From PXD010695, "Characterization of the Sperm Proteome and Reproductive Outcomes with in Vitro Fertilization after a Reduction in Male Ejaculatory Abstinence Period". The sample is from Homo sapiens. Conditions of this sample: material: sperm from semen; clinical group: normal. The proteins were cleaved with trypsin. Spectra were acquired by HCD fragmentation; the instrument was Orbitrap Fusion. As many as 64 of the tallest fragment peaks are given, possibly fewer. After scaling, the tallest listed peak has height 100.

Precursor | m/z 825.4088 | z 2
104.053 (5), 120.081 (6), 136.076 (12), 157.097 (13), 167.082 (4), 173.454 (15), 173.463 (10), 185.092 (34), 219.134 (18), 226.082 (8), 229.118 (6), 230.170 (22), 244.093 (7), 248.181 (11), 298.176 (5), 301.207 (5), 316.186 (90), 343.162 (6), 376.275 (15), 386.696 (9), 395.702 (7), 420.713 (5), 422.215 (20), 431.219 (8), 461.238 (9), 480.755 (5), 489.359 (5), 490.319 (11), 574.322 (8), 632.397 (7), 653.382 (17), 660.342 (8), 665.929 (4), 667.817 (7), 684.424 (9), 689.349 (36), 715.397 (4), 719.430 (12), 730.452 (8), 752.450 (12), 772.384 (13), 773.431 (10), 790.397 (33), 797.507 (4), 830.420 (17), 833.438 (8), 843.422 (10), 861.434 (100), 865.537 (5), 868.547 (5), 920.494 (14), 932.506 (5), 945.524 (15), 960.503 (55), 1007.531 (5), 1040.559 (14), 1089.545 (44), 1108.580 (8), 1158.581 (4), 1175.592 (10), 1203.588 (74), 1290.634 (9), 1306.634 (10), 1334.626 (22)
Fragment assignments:
| m/z | ion |
|---|---|
| 219.13 | y(2) +SL |
| 316.19 | y(3) +P |
| 301.21 | b(1) +[TMT6plex]-A |
| 461.24 | b(2) +C[Carbamidomethyl] |
| 574.32 | b(3) +L |
| 689.35 | b(4) +D |
| 790.40 | b(5) +T |
| 861.43 | b(6) +A |
| 960.50 | b(7) +V |
| 1089.55 | b(8) +E |
| 1203.59 | b(9) +N |
| 1334.63 | b(10) +M |
| 298.18 | y(3)-H2O |
| 772.38 | b(5)-H2O |
| 843.42 | b(6)-H2O |
| 833.44 | a(6) |
| 932.51 | a(7) |
| 1175.59 | a(9) |
| 1306.63 | a(10) |
| 157.10 | int(PS-CO) |
| 167.08 | int(PS-H2O) |
| 185.09 | int(PS) |
| 226.08 | int(EN-H2O) |
| 229.12 | int(LD) |
| 244.09 | int(EN) |
| 343.16 | int(VEN) |
| 104.05 | M immonium |
| 230.17 | intact tag |
Peptide candidates:
* [TMT6plex]-AC[Carbamidomethyl]LDTAVENMPSL - 0.99
Elemental formula: C66[13C]4H117N16[15N]O24S2
Mass error: +1.6 ppm
Cleavages seen: 11 of 12
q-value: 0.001
Protein: Fatty acid synthase (FASN, P49327)
Location: 1226-1238
Measured neutral mass: 1648.803 Da